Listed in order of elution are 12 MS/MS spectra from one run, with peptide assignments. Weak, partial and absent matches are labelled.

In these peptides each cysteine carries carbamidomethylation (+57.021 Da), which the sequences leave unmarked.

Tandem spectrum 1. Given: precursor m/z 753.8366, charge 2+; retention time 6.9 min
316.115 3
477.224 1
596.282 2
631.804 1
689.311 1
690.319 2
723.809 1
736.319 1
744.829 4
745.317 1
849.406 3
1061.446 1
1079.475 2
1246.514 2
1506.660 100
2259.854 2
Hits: {"EDALNDTRDSENK": 0.99}
Error: -0.5 ppm
Cleavages seen: 6 of 12
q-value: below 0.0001
Organism: Bos taurus
Fragment assignments:
316.115 3 b3
477.224 1 y4
596.282 2 y10²⁺
631.804 1 y11²⁺
689.311 1 y12²⁺
690.319 2 none
723.809 1 none
736.319 1 none
744.829 4 precursor-H2O²⁺
745.317 1 precursor-NH3²⁺
849.406 3 y7
1061.446 1 y9-NH3
1079.475 2 none
1246.514 2 b11
1506.660 100 precursor
2259.854 2 none

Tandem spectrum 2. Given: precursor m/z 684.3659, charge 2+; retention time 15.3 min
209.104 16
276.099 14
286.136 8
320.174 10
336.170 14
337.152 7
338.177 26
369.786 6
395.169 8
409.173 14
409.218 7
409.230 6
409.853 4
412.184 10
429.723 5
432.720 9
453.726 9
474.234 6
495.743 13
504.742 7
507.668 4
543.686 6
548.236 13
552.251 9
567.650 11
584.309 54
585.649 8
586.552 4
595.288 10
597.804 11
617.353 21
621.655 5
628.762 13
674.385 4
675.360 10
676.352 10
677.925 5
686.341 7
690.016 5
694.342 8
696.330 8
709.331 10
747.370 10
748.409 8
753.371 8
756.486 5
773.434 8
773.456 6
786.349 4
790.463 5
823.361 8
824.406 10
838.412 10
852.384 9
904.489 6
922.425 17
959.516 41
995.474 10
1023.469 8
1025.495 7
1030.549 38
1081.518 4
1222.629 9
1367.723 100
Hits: {"TVHAGEVGSANVVK": 0.99}
Error: -2.4 ppm
Cleavages seen: 8 of 13
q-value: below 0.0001
Organism: Bos taurus
Fragment assignments:
209.104 16 none
276.099 14 none
286.136 8 none
320.174 10 b3-H2O
336.170 14 none
337.152 7 none
338.177 26 b3
369.786 6 none
395.169 8 internal HAGE
409.173 14 none
409.218 7 b4
409.230 6 none
409.853 4 none
412.184 10 none
429.723 5 none
432.720 9 none
453.726 9 none
474.234 6 none
495.743 13 none
504.742 7 none
507.668 4 none
543.686 6 none
548.236 13 none
552.251 9 none
567.650 11 none
584.309 54 y12²⁺
585.649 8 none
586.552 4 none
595.288 10 b6
597.804 11 none
617.353 21 y6
621.655 5 none
628.762 13 none
674.385 4 y7
675.360 10 precursor-H2O²⁺
676.352 10 b7-H2O
677.925 5 none
686.341 7 none
690.016 5 none
694.342 8 b7
696.330 8 none
709.331 10 none
747.370 10 none
748.409 8 none
753.371 8 none
756.486 5 none
773.434 8 none
773.456 6 y8
786.349 4 none
790.463 5 none
823.361 8 none
824.406 10 none
838.412 10 b9
852.384 9 none
904.489 6 none
922.425 17 none
959.516 41 y10
995.474 10 none
1023.469 8 b11
1025.495 7 none
1030.549 38 y11
1081.518 4 none
1222.629 9 none
1367.723 100 precursor

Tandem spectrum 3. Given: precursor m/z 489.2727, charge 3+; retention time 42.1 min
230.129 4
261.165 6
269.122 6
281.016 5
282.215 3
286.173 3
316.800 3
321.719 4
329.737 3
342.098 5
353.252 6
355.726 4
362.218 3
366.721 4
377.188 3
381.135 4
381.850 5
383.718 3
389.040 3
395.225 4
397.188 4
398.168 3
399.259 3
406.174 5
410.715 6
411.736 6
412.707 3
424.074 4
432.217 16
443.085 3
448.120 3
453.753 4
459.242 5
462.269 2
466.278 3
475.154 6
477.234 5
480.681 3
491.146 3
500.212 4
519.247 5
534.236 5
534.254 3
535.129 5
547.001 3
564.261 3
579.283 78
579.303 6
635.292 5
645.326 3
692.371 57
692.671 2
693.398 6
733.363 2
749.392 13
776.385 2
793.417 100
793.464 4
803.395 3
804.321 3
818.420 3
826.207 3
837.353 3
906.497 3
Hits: unidentified

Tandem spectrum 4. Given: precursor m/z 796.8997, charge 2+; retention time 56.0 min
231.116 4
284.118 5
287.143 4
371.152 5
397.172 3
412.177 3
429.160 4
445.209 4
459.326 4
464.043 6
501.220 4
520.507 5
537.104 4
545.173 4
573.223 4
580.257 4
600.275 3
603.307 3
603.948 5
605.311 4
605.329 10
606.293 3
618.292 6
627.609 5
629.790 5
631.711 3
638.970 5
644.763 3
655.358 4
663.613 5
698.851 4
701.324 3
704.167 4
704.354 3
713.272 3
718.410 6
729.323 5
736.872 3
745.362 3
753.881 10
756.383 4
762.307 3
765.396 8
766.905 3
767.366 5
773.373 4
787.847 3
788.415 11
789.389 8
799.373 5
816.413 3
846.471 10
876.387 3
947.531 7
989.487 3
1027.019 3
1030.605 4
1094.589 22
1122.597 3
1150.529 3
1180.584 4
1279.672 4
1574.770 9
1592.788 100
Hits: {"SPEGQFTQLM[+15.9949]TLPK": 0.99}
Error: -4.2 ppm
Cleavages seen: 7 of 13
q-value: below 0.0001
Organism: Bos taurus
Fragment assignments:
231.116 4 none
284.118 5 none
287.143 4 none
371.152 5 b4
397.172 3 none
412.177 3 none
429.160 4 none
445.209 4 none
459.326 4 none
464.043 6 none
501.220 4 none
520.507 5 none
537.104 4 none
545.173 4 none
573.223 4 none
580.257 4 none
600.275 3 none
603.307 3 y10-NH3²⁺
603.948 5 none
605.311 4 none
605.329 10 y5
606.293 3 none
618.292 6 none
627.609 5 none
629.790 5 none
631.711 3 none
638.970 5 none
644.763 3 none
655.358 4 none
663.613 5 none
698.851 4 none
701.324 3 none
704.167 4 none
704.354 3 none
713.272 3 none
718.410 6 y6
729.323 5 b7-H2O
736.872 3 none
745.362 3 none
753.881 10 none
756.383 4 none
762.307 3 none
765.396 8 none
766.905 3 none
767.366 5 none
773.373 4 none
787.847 3 none
788.415 11 none
789.389 8 none
799.373 5 none
816.413 3 none
846.471 10 y7
876.387 3 none
947.531 7 y8
989.487 3 none
1027.019 3 none
1030.605 4 none
1094.589 22 y9
1122.597 3 none
1150.529 3 none
1180.584 4 none
1279.672 4 y11
1574.770 9 none
1592.788 100 precursor

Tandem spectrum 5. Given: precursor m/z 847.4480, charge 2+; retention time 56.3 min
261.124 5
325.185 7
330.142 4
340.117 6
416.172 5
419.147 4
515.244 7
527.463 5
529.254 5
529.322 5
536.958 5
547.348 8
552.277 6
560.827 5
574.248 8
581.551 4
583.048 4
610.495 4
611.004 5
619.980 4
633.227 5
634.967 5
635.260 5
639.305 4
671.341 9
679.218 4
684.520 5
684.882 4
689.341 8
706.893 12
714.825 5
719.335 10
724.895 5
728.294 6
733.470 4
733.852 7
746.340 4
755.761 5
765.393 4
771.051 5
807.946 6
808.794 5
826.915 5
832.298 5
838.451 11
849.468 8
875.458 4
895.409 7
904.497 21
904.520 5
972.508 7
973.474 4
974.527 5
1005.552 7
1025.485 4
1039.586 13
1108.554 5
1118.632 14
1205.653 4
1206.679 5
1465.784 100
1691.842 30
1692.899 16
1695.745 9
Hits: {"VEPYSLTTQQSSLIK": 0.99}
Error: -7.1 ppm
Cleavages seen: 7 of 14
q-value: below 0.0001
Organism: Bos taurus
Fragment assignments:
261.124 5 none
325.185 7 none
330.142 4 none
340.117 6 none
416.172 5 none
419.147 4 none
515.244 7 none
527.463 5 none
529.254 5 none
529.322 5 none
536.958 5 none
547.348 8 y5
552.277 6 none
560.827 5 none
574.248 8 none
581.551 4 none
583.048 4 none
610.495 4 none
611.004 5 none
619.980 4 none
633.227 5 none
634.967 5 none
635.260 5 none
639.305 4 none
671.341 9 b6-H2O
679.218 4 none
684.520 5 none
684.882 4 y12²⁺
689.341 8 b6
706.893 12 none
714.825 5 none
719.335 10 none
724.895 5 y13-NH3²⁺
728.294 6 none
733.470 4 none
733.852 7 none
746.340 4 none
755.761 5 none
765.393 4 none
771.051 5 none
807.946 6 none
808.794 5 none
826.915 5 none
832.298 5 none
838.451 11 precursor-H2O²⁺
849.468 8 none
875.458 4 none
895.409 7 none
904.497 21 none
904.520 5 y8
972.508 7 none
973.474 4 none
974.527 5 none
1005.552 7 y9
1025.485 4 none
1039.586 13 none
1108.554 5 none
1118.632 14 y10
1205.653 4 y11
1206.679 5 none
1465.784 100 y13
1691.842 30 none
1692.899 16 none
1695.745 9 none

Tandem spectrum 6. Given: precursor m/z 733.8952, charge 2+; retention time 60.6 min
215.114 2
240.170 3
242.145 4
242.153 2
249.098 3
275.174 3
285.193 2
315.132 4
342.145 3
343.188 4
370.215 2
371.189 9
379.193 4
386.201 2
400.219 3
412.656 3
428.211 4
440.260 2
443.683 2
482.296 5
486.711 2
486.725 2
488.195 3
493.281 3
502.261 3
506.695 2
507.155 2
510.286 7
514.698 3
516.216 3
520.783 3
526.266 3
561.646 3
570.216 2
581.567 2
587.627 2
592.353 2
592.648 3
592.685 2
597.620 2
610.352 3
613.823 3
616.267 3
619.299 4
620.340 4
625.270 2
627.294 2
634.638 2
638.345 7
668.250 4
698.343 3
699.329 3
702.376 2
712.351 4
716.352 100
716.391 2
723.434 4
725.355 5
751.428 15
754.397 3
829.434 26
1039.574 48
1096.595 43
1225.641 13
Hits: {"AGIEGPLLPSEVER": 0.90}
Error: -1.2 ppm
Cleavages seen: 6 of 13
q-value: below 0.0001
Organism: Bos taurus
Fragment assignments:
215.114 2 none
240.170 3 none
242.145 4 b3
242.153 2 none
249.098 3 none
275.174 3 none
285.193 2 none
315.132 4 none
342.145 3 none
343.188 4 none
370.215 2 none
371.189 9 b4
379.193 4 none
386.201 2 y3-NH3
400.219 3 a5
412.656 3 none
428.211 4 b5
440.260 2 none
443.683 2 none
482.296 5 none
486.711 2 none
486.725 2 none
488.195 3 none
493.281 3 none
502.261 3 none
506.695 2 none
507.155 2 none
510.286 7 none
514.698 3 none
516.216 3 none
520.783 3 none
526.266 3 none
561.646 3 none
570.216 2 none
581.567 2 none
587.627 2 none
592.353 2 none
592.648 3 none
592.685 2 none
597.620 2 none
610.352 3 a7
613.823 3 none
616.267 3 none
619.299 4 y5
620.340 4 b7-H2O
625.270 2 none
627.294 2 none
634.638 2 none
638.345 7 b7
668.250 4 none
698.343 3 y6-H2O
699.329 3 y6-NH3
702.376 2 none
712.351 4 none
716.352 100 y6
716.391 2 none
723.434 4 a8
725.355 5 none
751.428 15 b8
754.397 3 none
829.434 26 y7
1039.574 48 y9
1096.595 43 y10
1225.641 13 y11

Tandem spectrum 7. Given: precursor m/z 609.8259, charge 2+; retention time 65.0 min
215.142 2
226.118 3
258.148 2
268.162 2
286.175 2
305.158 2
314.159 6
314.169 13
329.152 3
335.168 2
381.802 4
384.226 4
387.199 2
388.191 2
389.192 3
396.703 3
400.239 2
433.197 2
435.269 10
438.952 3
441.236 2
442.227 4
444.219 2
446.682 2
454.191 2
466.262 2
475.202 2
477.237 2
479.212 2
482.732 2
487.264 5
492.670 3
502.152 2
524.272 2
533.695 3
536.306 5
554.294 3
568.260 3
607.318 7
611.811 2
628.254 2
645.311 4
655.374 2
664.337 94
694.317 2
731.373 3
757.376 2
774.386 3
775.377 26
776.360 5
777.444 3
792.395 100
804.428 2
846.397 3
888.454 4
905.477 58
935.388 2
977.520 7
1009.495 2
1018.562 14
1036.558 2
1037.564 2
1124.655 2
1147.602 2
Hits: {"AELLQGGDLFR": 0.99}
Error: -2.6 ppm
Cleavages seen: 7 of 10
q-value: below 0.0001
Organism: Bos taurus
Fragment assignments:
215.142 2 none
226.118 3 none
258.148 2 none
268.162 2 none
286.175 2 a3
305.158 2 y2-NH3
314.159 6 none
314.169 13 b3
329.152 3 none
335.168 2 none
381.802 4 none
384.226 4 none
387.199 2 none
388.191 2 y7-NH3²⁺
389.192 3 none
396.703 3 y7²⁺
400.239 2 none
433.197 2 none
435.269 10 y3
438.952 3 none
441.236 2 none
442.227 4 none
444.219 2 none
446.682 2 none
454.191 2 none
466.262 2 none
475.202 2 none
477.237 2 none
479.212 2 none
482.732 2 none
487.264 5 none
492.670 3 none
502.152 2 none
524.272 2 none
533.695 3 none
536.306 5 none
554.294 3 none
568.260 3 none
607.318 7 y5
611.811 2 none
628.254 2 none
645.311 4 none
655.374 2 none
664.337 94 y6
694.317 2 none
731.373 3 none
757.376 2 none
774.386 3 y7-H2O
775.377 26 none
776.360 5 none
777.444 3 none
792.395 100 y7
804.428 2 none
846.397 3 none
888.454 4 y8-NH3
905.477 58 y8
935.388 2 none
977.520 7 none
1009.495 2 none
1018.562 14 y9
1036.558 2 none
1037.564 2 none
1124.655 2 none
1147.602 2 y10

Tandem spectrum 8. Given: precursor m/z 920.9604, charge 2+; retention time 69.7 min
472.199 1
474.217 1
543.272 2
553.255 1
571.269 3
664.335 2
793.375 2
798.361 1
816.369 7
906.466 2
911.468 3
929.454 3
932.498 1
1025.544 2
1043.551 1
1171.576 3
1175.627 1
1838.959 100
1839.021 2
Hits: {"EEVNVVEILPSASPDDK": 0.90}
Error: -2.1 ppm
Cleavages seen: 6 of 16
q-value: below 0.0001
Organism: Bos taurus
Fragment assignments:
472.199 1 b4
474.217 1 y4
543.272 2 a5
553.255 1 b5-H2O
571.269 3 b5
664.335 2 none
793.375 2 none
798.361 1 y8-H2O
816.369 7 y8
906.466 2 none
911.468 3 none
929.454 3 y9
932.498 1 none
1025.544 2 b9
1043.551 1 none
1171.576 3 y11
1175.627 1 none
1838.959 100 none
1839.021 2 none

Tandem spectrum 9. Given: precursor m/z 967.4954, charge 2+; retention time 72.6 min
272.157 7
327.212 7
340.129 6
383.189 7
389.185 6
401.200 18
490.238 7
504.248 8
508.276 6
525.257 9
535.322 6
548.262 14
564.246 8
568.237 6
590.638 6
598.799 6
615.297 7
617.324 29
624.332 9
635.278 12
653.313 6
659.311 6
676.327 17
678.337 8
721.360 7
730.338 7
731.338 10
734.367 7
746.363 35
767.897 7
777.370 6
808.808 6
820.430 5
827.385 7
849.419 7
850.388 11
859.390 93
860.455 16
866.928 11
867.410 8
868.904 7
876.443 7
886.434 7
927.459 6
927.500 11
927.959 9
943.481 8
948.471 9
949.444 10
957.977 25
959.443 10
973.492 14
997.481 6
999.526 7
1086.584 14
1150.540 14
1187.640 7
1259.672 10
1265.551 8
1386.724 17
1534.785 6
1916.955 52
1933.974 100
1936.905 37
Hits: {"ALSEFQATLNLEGGNLEK": 0.99}
Error: -1.6 ppm
Cleavages seen: 9 of 17
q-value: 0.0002
Organism: Bos taurus
Fragment assignments:
272.157 7 b3
327.212 7 none
340.129 6 none
383.189 7 b4-H2O
389.185 6 none
401.200 18 b4
490.238 7 none
504.248 8 none
508.276 6 none
525.257 9 none
535.322 6 none
548.262 14 b5
564.246 8 none
568.237 6 none
590.638 6 none
598.799 6 none
615.297 7 none
617.324 29 y6
624.332 9 none
635.278 12 none
653.313 6 none
659.311 6 b6-NH3
676.327 17 b6
678.337 8 none
721.360 7 none
730.338 7 b7-NH3
731.338 10 none
734.367 7 none
746.363 35 y7
767.897 7 none
777.370 6 none
808.808 6 none
820.430 5 none
827.385 7 none
849.419 7 none
850.388 11 none
859.390 93 none
860.455 16 none
866.928 11 y16-NH3²⁺
867.410 8 none
868.904 7 none
876.443 7 none
886.434 7 none
927.459 6 none
927.500 11 none
927.959 9 none
943.481 8 b9-H2O
948.471 9 none
949.444 10 none
957.977 25 none
959.443 10 none
973.492 14 y9
997.481 6 none
999.526 7 none
1086.584 14 y10
1150.540 14 none
1187.640 7 y11
1259.672 10 none
1265.551 8 none
1386.724 17 y13
1534.785 6 none
1916.955 52 none
1933.974 100 precursor
1936.905 37 none

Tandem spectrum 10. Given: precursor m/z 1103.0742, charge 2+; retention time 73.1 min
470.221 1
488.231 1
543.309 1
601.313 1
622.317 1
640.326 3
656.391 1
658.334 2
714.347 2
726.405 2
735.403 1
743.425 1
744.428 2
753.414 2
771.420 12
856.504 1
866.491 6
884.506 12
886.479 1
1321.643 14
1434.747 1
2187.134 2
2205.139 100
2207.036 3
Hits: {"DLTTGLGILPPGGEAVATETHR": 0.90}
Error: -4.5 ppm
Cleavages seen: 6 of 21
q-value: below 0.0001
Organism: Bos taurus
Fragment assignments:
470.221 1 b5-H2O
488.231 1 b5
543.309 1 none
601.313 1 b6
622.317 1 none
640.326 3 b7-H2O
656.391 1 none
658.334 2 b7
714.347 2 y6
726.405 2 none
735.403 1 none
743.425 1 a8
744.428 2 none
753.414 2 b8-H2O
771.420 12 b8
856.504 1 a9
866.491 6 b9-H2O
884.506 12 b9
886.479 1 none
1321.643 14 y13
1434.747 1 none
2187.134 2 none
2205.139 100 precursor
2207.036 3 none

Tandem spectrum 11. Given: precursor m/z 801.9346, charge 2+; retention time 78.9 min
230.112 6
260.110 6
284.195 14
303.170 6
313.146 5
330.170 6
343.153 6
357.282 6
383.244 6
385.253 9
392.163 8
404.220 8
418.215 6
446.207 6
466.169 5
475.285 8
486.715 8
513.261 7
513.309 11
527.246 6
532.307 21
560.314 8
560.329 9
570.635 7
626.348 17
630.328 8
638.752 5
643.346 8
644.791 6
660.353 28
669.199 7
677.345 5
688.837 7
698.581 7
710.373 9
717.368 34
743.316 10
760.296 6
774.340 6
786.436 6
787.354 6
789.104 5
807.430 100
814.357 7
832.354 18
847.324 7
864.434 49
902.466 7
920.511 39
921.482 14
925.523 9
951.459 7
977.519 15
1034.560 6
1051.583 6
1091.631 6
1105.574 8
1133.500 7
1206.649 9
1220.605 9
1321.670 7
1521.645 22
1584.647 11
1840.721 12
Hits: {"LAVVDQLFGM[+15.9949]QPIR": 0.99}
Error: -3.3 ppm
Cleavages seen: 8 of 13
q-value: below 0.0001
Organism: Bos taurus
Fragment assignments:
230.112 6 none
260.110 6 none
284.195 14 b3
303.170 6 none
313.146 5 none
330.170 6 none
343.153 6 none
357.282 6 none
383.244 6 none
385.253 9 y3
392.163 8 none
404.220 8 none
418.215 6 none
446.207 6 none
466.169 5 none
475.285 8 none
486.715 8 none
513.261 7 none
513.309 11 y4
527.246 6 none
532.307 21 none
560.314 8 none
560.329 9 none
570.635 7 none
626.348 17 b6
630.328 8 none
638.752 5 none
643.346 8 none
644.791 6 none
660.353 28 none
669.199 7 none
677.345 5 none
688.837 7 none
698.581 7 none
710.373 9 none
717.368 34 y6
743.316 10 none
760.296 6 none
774.340 6 none
786.436 6 none
787.354 6 none
789.104 5 none
807.430 100 none
814.357 7 none
832.354 18 none
847.324 7 none
864.434 49 y7
902.466 7 none
920.511 39 none
921.482 14 none
925.523 9 none
951.459 7 none
977.519 15 y8
1034.560 6 none
1051.583 6 none
1091.631 6 none
1105.574 8 y9
1133.500 7 none
1206.649 9 none
1220.605 9 y10
1321.670 7 none
1521.645 22 none
1584.647 11 none
1840.721 12 none

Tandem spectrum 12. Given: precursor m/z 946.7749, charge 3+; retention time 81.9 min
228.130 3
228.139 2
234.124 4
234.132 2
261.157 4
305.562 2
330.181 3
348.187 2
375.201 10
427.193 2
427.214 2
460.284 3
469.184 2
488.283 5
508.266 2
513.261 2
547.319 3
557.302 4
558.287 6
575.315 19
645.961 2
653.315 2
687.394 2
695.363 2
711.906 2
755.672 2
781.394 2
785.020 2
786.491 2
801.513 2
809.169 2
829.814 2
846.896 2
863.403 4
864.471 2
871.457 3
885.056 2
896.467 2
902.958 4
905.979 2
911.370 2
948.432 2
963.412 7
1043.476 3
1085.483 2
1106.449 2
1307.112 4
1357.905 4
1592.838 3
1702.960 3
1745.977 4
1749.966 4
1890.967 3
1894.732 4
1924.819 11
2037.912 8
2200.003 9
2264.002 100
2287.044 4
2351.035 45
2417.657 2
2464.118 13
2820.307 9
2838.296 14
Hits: {"LNFLSPELPAVSEFSTSETM[+15.9949]GHSADR": 0.90}
Error: -5.3 ppm
Cleavages seen: 7 of 25
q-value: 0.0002
Organism: Bos taurus
Fragment assignments:
228.130 3 b2
228.139 2 none
234.124 4 none
234.132 2 none
261.157 4 internal FL
305.562 2 none
330.181 3 none
348.187 2 none
375.201 10 b3
427.193 2 none
427.214 2 internal LSPE
460.284 3 none
469.184 2 none
488.283 5 b4
508.266 2 none
513.261 2 none
547.319 3 a5
557.302 4 b5-H2O
558.287 6 b5-NH3
575.315 19 b5
645.961 2 none
653.315 2 none
687.394 2 none
695.363 2 none
711.906 2 none
755.672 2 none
781.394 2 none
785.020 2 none
786.491 2 none
801.513 2 none
809.169 2 none
829.814 2 none
846.896 2 none
863.403 4 none
864.471 2 none
871.457 3 none
885.056 2 none
896.467 2 none
902.958 4 none
905.979 2 none
911.370 2 none
948.432 2 none
963.412 7 none
1043.476 3 none
1085.483 2 none
1106.449 2 y10
1307.112 4 none
1357.905 4 none
1592.838 3 none
1702.960 3 none
1745.977 4 none
1749.966 4 none
1890.967 3 none
1894.732 4 none
1924.819 11 y18
2037.912 8 y19
2200.003 9 y21-CH4SO
2264.002 100 y21
2287.044 4 y22-CH4SO
2351.035 45 y22
2417.657 2 none
2464.118 13 y23
2820.307 9 none
2838.296 14 precursor

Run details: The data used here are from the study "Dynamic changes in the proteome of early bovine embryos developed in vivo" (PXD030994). Biological source: Bos taurus. The peptides result from digestion with trypsin. Spectra were acquired on timsTOF Pro.